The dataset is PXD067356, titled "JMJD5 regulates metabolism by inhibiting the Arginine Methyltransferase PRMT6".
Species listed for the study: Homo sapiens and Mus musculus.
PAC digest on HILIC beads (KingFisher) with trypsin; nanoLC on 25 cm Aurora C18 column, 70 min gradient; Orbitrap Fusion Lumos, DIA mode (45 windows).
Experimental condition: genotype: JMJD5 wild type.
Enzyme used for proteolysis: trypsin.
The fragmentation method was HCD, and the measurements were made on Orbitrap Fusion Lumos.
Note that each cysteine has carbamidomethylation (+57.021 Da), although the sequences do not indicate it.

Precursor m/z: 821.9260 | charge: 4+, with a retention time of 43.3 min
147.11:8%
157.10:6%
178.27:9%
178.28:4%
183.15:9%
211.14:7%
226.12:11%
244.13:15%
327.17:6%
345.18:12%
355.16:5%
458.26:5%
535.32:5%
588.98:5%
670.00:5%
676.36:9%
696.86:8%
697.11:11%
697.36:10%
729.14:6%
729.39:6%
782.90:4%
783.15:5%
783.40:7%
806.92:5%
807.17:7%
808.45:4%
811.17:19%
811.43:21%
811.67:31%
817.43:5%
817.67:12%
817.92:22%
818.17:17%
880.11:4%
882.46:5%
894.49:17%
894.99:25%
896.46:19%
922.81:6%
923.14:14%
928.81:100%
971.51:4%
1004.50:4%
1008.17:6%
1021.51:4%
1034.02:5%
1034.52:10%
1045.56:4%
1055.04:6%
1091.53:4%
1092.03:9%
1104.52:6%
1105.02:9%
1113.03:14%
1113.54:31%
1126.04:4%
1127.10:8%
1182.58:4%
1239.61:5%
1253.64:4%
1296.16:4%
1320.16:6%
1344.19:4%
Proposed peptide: [Carbamyl]-LTDKPPLLIQDEDSTRIERVMDNNTTVK, probability 35% / other, probability 65%
Precursor neutral mass: 3283.675 Da
Fragment annotation: 928.81: y24^3, 817.92: prec-NH3^4 iso1, 896.46: y23^3, 818.17: prec-NH3^4 iso2, 817.67: prec-NH3^4, 345.18: a3, 676.36: y6, 147.11: y1, 783.40: y27^4 iso2, 157.10: b1, 882.46: y15^2, 817.43: prec-H2O^4, 670.00: y17^3, 355.16: b3-H2O, 783.15: y27^4 iso1, 1296.16: b22-H2O^2, 1344.19: y23^2, 1004.50: y17^2, 782.90: y27^4, 1182.58: y20^2, 808.45: b7, 971.51: y25^3, 1126.04: y19^2